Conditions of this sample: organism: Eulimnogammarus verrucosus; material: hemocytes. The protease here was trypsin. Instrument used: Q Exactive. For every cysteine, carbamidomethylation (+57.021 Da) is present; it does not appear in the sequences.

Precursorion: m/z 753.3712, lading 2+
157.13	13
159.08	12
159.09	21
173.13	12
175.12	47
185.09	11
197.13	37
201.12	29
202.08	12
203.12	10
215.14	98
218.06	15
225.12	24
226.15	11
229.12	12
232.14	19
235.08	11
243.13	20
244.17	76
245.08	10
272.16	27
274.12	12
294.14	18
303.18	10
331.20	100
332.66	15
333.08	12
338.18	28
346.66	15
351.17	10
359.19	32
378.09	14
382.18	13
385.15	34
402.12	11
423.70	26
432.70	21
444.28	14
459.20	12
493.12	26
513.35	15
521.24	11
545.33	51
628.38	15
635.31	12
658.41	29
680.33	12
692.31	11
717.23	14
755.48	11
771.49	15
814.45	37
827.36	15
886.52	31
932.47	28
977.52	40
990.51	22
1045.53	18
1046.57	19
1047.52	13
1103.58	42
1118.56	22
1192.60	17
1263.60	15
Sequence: ELCGCDLLTISPK
Confidence: 99%
Mods: only the fixed ones
Elemental formula: C63H108N16O22S2
Precursor mass error: +0.9 ppm
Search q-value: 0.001
Neutral mass: 1504.728 Da
Interpreted peaks:
* 173.13 = IS-28 internal
* 185.09 = SP internal
* 201.12 = IS internal
* 215.14 = a2
* 218.06 = CG internal
* 225.12 = b2-18
* 226.15 = y2-18
* 229.12 = DL internal
* 243.13 = b2
* 244.17 = y2
* 274.12 = LC internal
* 331.20 = y3
* 333.08 = GCD internal
* 378.09 = CGC internal
* 385.15 = b3-18
* 444.28 = y4
* 493.12 = CGCD internal
* 545.33 = y5
* 658.41 = y6
* 680.33 = y12-17^2+
* 717.23 = b6-18
* 771.49 = y7
* 886.52 = y8
* 1103.58 = y10
* 1263.60 = y11